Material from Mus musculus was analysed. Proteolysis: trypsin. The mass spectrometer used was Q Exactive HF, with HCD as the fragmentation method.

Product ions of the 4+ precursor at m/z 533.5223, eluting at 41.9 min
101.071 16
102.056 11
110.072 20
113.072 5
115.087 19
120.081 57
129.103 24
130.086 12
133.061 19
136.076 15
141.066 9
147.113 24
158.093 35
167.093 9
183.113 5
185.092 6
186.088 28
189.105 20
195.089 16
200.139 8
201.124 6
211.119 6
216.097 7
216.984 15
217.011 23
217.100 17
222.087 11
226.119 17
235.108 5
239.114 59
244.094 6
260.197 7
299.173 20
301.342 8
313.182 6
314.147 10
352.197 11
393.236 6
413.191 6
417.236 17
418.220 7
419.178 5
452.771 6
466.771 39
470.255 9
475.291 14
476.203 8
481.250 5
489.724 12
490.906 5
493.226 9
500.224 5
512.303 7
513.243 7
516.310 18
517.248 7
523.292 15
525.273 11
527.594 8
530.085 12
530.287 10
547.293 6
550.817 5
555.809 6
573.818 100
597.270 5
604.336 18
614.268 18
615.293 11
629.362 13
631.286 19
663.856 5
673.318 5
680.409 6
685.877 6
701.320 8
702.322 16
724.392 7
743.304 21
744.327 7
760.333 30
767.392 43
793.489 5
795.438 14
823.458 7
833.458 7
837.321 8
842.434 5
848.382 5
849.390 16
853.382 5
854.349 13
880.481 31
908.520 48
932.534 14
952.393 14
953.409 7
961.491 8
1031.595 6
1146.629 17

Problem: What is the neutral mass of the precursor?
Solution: 2130.060 Da, obtained as 4 × (m/z − 1.00728).

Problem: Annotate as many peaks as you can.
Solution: y1 +N = 133.06 | y4 +RNN = 517.25 | y5 +N = 631.29 | y6 +E = 760.33 | y8^2+ +PQ = 493.23 | b2 +TH = 239.11 | b3 +L = 352.20 | b7 = 833.46 | b7^2+ = 417.24 | b8 +V = 932.53 | b8^2+ = 466.77 | b9 +V = 1031.60 | b9^2+ = 516.31 | b10 +D = 1146.63 | b10^2+ = 573.82 | y4-NH3 = 500.22 | y5-NH3 = 614.27 | y6-NH3 = 743.30 | a2 = 211.12 | Q immonium = 101.07 | E immonium = 102.06 | H immonium = 110.07

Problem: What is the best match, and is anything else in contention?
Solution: THLDRPLVVDPQENRNNN (confidence 0.99)

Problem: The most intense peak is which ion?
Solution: m/z 573.818 corresponds to b10^2+, i.e. the first 10 residues (THLDRPLVVD), charge 2+.

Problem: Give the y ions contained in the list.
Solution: y1, y4, y5, y6 and y8.

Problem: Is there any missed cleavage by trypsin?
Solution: 1 in total, after R15.

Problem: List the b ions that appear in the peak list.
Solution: b2, b3, b7, b8, b9 and b10.